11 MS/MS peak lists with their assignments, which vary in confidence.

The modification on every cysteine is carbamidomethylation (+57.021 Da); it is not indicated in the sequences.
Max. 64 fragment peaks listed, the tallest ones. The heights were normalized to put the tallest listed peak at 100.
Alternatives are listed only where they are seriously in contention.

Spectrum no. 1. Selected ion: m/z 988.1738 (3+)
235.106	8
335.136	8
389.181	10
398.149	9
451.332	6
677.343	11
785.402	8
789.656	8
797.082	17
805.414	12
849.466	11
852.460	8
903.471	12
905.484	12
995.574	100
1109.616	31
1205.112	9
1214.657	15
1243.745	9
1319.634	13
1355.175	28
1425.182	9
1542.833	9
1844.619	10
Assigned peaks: no ion series assigned
Best match: no peptide assigned

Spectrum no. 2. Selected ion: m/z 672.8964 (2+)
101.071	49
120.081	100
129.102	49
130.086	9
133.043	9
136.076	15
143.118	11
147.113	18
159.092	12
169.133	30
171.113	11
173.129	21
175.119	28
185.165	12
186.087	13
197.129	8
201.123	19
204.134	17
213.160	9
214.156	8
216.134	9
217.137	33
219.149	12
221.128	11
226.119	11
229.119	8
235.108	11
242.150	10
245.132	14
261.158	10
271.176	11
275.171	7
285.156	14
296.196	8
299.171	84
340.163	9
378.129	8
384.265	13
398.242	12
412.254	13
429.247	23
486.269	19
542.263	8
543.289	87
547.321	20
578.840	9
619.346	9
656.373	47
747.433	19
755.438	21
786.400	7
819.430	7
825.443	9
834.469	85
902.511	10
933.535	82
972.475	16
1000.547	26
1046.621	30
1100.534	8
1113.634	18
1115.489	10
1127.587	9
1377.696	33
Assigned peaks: no ion series assigned
Best match: none found

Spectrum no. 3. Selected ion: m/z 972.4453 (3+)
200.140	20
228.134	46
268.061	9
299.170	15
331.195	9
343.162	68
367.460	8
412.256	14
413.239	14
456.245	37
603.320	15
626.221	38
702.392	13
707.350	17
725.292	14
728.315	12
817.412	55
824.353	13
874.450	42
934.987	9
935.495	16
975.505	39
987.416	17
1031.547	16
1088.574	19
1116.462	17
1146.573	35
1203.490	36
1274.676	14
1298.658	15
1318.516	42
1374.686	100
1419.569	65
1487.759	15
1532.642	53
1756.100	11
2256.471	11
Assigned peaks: y7 at 874.45, y8 +T at 975.51, y9 +I at 1088.57, y10 +W at 1274.68
Best match: LGSFNWAGMQCSCAAWITPAFQFHK
Confidence: toss-up, 60%

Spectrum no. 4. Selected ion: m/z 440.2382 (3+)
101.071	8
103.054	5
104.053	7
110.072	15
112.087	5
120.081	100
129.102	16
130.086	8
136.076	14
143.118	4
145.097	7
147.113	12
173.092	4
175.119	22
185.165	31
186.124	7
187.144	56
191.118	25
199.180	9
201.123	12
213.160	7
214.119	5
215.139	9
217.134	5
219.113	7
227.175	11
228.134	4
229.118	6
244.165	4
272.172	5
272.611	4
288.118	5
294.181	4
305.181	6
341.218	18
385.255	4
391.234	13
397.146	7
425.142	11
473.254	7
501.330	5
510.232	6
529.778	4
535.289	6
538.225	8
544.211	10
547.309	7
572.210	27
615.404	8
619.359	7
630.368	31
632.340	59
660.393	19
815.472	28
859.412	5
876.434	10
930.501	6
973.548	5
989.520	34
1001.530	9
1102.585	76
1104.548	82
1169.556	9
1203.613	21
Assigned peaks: no ion series assigned
Best match: no reliable match

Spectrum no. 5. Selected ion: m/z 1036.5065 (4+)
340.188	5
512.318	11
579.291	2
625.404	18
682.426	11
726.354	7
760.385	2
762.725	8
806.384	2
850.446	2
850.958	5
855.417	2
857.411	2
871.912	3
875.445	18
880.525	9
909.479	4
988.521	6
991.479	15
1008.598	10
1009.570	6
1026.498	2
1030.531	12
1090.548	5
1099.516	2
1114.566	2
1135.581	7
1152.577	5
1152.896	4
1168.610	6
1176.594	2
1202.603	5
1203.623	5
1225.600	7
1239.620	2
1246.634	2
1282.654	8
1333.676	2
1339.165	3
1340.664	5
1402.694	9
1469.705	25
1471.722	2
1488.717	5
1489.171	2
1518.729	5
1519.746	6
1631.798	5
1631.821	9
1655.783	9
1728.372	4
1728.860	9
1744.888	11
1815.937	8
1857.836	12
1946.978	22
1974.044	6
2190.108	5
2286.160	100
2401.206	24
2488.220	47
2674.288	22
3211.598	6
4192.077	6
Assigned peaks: y5 at 579.29, y6 +F at 726.35, y8 +HQ at 991.48, y9 +V at 1090.55, y10 +L at 1203.62, y13 +DAE at 1518.73, y14 +L at 1631.82, y15 +L at 1744.89, y16 +A at 1815.94, y17 +M at 1946.98, y18++ +L at 1030.53, y20 +PE at 2286.16, y20+++ at 762.73, y21 +D at 2401.21, y22 +S at 2488.22, y23 +W at 2674.29, b4 at 512.32, b5 +L at 625.40, b6 +G at 682.43, b8 +PT at 880.53, b9 +Q at 1008.60, b10 +C at 1168.61, b12 +GD at 1340.66, b13 +E at 1469.71, b14 +W at 1655.78, b15++ +S at 871.91, b16 +D at 1857.84, internal-PEL at 340.19
Best match: IRLELGPTQCGDEWSDPELMALLDAELVHQFGNNFK
Confidence: near certain, 99%

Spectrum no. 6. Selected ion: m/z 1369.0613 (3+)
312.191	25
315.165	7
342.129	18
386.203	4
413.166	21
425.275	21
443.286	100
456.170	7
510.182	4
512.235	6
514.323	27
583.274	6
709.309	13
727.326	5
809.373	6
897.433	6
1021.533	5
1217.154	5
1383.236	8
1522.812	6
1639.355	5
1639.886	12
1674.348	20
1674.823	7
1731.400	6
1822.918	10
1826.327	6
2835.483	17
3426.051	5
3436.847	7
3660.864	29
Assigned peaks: no ion series assigned
Best match: none found

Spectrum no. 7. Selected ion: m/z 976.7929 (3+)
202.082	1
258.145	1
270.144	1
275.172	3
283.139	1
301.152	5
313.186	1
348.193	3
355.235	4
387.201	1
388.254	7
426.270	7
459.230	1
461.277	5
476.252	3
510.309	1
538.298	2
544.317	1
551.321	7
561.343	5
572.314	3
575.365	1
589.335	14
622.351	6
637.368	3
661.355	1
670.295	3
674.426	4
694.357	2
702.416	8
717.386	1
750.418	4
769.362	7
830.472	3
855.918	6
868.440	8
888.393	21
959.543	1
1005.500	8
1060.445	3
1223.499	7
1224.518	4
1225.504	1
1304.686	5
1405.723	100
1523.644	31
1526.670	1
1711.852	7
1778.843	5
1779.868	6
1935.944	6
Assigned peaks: no ion series assigned
Best match: none found

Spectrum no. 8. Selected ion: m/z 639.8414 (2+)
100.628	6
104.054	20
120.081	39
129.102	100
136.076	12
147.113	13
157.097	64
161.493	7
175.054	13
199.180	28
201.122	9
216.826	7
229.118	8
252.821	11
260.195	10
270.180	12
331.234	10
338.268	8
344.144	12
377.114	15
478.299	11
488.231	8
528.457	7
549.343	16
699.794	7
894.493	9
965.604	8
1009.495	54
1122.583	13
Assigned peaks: no ion series assigned
Best match: unknown

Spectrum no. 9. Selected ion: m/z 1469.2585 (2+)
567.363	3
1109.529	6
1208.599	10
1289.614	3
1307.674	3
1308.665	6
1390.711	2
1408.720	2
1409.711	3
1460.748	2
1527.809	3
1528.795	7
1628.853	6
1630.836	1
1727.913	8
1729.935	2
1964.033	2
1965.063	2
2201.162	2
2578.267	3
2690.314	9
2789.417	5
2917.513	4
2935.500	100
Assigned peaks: no ion series assigned
Best match: no reliable match

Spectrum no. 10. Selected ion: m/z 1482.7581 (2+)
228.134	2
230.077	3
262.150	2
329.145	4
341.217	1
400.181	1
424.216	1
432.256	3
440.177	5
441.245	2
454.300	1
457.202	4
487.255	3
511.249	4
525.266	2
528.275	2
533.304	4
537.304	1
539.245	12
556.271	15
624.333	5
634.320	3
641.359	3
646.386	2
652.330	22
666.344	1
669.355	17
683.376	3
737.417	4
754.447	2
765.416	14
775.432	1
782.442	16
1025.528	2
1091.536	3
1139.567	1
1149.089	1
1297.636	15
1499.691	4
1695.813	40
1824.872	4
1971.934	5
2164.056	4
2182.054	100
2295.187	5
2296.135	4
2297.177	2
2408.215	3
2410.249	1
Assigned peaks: y2 +SR at 262.15, y4 +GL at 432.26, y5 +T at 533.30, y6 +L at 646.39, y7 +E at 775.43, y9 +SY at 1025.53, y10 +N at 1139.57, y12 +GT at 1297.64, y14 +SD at 1499.69, y16 +PV at 1695.81, y17 +E at 1824.87, y18 +F at 1971.93, y20 +PI at 2182.05, y20++ at 1091.54, y22 +LL at 2408.22, b2 +DN at 230.08, b3 +V at 329.15, b4 +A at 400.18, b5 +G at 457.20, b6 +V at 556.27, b7 +L at 669.36, b8 +L at 782.44, y20-H2O at 2164.06, b5-NH3 at 440.18, b6-NH3 at 539.25, b7-NH3 at 652.33, b8-NH3 at 765.42, a6 at 528.28, a7 at 641.36, a8 at 754.45, internal-VAG at 228.13, internal-AGVL at 341.22, internal-PIFE at 487.26, internal-PIFEPV at 683.38
Best match: DNVAGVLLPIFEPVSDGTNSYELTGLSR as its M+1 isotope
Confidence: very likely, 90%

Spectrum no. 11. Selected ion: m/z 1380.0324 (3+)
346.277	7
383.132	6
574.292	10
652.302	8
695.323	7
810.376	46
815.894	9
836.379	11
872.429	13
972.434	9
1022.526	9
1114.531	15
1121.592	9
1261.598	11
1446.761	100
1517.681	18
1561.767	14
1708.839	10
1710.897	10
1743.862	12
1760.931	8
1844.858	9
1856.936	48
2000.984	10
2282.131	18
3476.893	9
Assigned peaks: y6 at 652.30, y8 +SA at 810.38, y10 +LV at 1022.53, y11 +V at 1121.59, y14 +PDI at 1446.76, y15 +D at 1561.77, y16 +F at 1708.84, y18 +YE at 2000.98, y21 +PIA at 2282.13, b9 at 972.43, b11 +AA at 1114.53, b12 +F at 1261.60, b13++ +Q at 695.32, b14 +Q at 1517.68, b15++ +I at 815.89, b16 +L at 1743.86, b16++ at 872.43, b17 +L at 1856.94
Best match: SHIGDADYIAAFQQILLPIAYEFDPDIVLVSAGFDSAR
Confidence: very likely, 90%

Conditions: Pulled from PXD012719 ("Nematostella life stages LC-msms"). organism=Nematostella vectensis. Protease: trypsin. Acquisition was done on Q Exactive. The peak lists were processed by MaxQuant, which moves fragments of known charge to their 1+ m/z.